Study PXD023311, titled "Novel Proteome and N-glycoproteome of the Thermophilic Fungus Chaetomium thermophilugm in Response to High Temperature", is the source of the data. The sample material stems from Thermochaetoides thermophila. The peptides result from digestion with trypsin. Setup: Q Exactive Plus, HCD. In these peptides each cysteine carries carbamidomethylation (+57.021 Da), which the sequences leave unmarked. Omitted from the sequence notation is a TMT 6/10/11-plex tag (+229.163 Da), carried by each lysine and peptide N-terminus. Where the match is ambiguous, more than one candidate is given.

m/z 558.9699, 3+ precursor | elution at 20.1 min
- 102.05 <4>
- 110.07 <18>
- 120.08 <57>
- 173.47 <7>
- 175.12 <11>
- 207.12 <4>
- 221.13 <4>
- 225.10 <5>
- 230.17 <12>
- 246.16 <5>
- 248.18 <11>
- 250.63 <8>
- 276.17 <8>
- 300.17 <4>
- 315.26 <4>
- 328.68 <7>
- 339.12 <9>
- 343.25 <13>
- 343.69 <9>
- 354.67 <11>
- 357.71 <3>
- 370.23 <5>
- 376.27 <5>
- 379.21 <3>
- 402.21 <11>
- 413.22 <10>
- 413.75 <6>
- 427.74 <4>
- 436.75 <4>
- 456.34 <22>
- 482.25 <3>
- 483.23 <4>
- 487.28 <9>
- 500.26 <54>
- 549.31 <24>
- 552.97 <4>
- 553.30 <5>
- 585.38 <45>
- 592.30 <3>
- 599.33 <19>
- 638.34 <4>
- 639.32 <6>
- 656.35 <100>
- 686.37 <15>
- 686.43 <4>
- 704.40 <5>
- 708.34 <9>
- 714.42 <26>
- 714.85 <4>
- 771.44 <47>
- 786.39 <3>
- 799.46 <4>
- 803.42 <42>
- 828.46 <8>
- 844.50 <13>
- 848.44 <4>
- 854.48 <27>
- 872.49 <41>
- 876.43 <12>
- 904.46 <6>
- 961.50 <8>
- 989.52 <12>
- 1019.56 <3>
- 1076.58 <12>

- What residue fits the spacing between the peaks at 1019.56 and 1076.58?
  The residue mass of glycine (G) is 57.02, which matches the gap of 57.02.

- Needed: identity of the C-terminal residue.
  Arginine (R)

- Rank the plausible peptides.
  ILEEGTFGVSHTR (firm, 99%)

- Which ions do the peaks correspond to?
  175.12 y1; 276.17 y2; 413.22 y3; 207.12 y3 2+; 500.26 y4; 250.63 y4 2+; 599.33 y5; 300.17 y5 2+; 656.35 y6; 328.68 y6 2+; 803.42 y7; 402.21 y7 2+; 904.46 y8; 343.25 b1; 456.34 b2; 585.38 b3; 714.42 b4; 771.44 b5; 872.49 b6; 1019.56 b7; 1076.58 b8; 482.25 y4-H2O; 483.23 y4-NH3; 638.34 y6-H2O; 639.32 y6-NH3; 786.39 y7-NH3; 854.48 b6-H2O; 315.26 a1; 686.43 a4; 844.50 a6; 552.97 parent-H2O 3+; 225.10 int(SH); 102.05 imm. E; 110.07 imm. H; 120.08 imm. F; 230.17 whole tag; 553.30 parent-H2O 3+ M+1

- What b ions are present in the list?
  b1, b2, b3, b4, b5, b6, b7 and b8.

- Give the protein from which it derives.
  GPI ethanolamine phosphate transferase 1 (CTHT_0034050, G0S637, Chaetomium thermophilum), residues 96 to 108.